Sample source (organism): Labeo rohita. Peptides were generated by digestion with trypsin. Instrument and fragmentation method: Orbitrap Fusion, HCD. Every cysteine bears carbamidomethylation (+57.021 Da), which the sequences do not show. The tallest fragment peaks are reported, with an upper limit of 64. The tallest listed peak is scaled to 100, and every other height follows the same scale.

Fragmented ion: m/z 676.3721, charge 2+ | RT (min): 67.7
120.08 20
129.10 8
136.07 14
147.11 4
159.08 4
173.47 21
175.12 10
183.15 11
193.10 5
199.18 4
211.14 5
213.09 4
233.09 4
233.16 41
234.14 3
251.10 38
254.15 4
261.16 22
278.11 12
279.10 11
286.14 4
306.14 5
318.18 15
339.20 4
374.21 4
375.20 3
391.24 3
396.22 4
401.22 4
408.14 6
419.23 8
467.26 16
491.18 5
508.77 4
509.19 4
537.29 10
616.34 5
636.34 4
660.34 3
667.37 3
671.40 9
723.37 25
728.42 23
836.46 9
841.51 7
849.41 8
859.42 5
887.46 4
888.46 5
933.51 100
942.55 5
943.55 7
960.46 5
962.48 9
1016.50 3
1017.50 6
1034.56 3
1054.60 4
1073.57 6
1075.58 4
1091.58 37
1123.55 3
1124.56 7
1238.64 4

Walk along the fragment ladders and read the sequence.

Precursor: m/z 676.3721; charge: 2+; neutral mass: 1350.730 Da.

Start at 19.018 (water plus a proton) and follow the y series from the C-terminus:
y1 175.12: +156.10 = R
y ion 636.34: +461.22 = a gap, not read here
y ion 723.37: +87.03 = S
y ion 836.46: +113.09 = L/I
y ion 933.51: +97.05 = P
y ion 1034.56: +101.05 = T
y ion 1091.58: +57.02 = G
y ion 1238.64: +147.06 = F
Difference between MH+ and the last y ion: 113.10 = L/I

b ladder, starting at 1.007 for a proton, read from the N-terminus:
b2 261.16: +260.15 = a mass that would fit F + L/I
b3 318.18: +57.02 = G
b4 419.23: +101.05 = T

These steps get as far as LFGTPLS{461.22}R, leaving the gaps open. L stands for leucine or isoleucine, which have the same mass.

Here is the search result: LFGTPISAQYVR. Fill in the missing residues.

461.22 = AQYV (calculated 461.227)
Total: 1350.730 Da calculated, 1350.730 Da from the precursor.

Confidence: 99%
Annotated peaks:
- immonium F, 120.08
- immonium Y, 136.07
- GT internal, 159.08
- y1, 175.12
- PI-28 internal, 183.15
- PI internal, 211.14
- a2, 233.16
- b2, 261.16
- FGT internal, 306.14
- b3, 318.18
- b4-18, 401.22
- b4, 419.23
- y8^2+, 467.26
- y9-18^2+, 508.77
- y10-18^2+, 537.29
- y5, 636.34
- precursor-18^2+, 667.37
- y6, 723.37
- y7, 836.46
- y8, 933.51
- y9, 1034.56
- y10-18, 1073.57
- y10, 1091.58
- y11, 1238.64
Further peaks fit a co-eluting peptide: DYETLGPLQVSK, charge 2, m/z 675.35; its peaks: y1 147.11, y2 234.14, b2 279.10, b3 408.14, b4 509.19, y6 671.40, y7 728.42, y8 841.51, y9 942.55